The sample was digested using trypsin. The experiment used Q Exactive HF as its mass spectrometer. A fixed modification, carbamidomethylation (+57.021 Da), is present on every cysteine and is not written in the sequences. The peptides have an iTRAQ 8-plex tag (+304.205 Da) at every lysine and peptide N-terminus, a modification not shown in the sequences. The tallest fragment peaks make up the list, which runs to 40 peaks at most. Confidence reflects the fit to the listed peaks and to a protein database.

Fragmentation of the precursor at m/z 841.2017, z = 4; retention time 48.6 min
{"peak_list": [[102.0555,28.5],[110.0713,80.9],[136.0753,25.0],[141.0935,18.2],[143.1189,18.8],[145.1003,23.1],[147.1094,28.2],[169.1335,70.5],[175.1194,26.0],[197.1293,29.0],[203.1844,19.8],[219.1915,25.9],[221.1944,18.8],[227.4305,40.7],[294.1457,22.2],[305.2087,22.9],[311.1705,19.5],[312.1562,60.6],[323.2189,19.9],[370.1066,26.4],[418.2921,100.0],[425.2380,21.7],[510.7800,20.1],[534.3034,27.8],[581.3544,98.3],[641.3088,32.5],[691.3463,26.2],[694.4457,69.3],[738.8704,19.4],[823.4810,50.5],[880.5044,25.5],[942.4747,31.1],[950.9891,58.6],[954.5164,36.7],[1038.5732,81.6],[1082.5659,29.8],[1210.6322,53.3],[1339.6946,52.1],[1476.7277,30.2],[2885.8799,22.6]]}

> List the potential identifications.
LYLEGTGINPVPVDLHEQQLSLNQHSR - 99%

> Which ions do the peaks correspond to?
E immonium: 102.0555
H immonium: 110.0713
Y immonium: 136.0753
int(PV-CO): 169.1335
y1: 175.1194
int(PV): 197.1293
int(NPV): 311.1705
y5-H2O++: 312.1562
b1: 418.2921
int(PVDL): 425.2380
b2: 581.3544
y5: 641.3088
b3: 694.4457
y12++: 738.8704
b4: 823.4810
b5: 880.5044
y16-NH3++: 942.4747
y16++: 950.9891
y8: 954.5164
b7: 1038.5732
y9: 1082.5659
y10: 1210.6322
y11: 1339.6946
y12: 1476.7277

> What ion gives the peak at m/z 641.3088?
That peak, m/z 641.3088, is y5: the last 5 residues (NQHSR), charge 1+.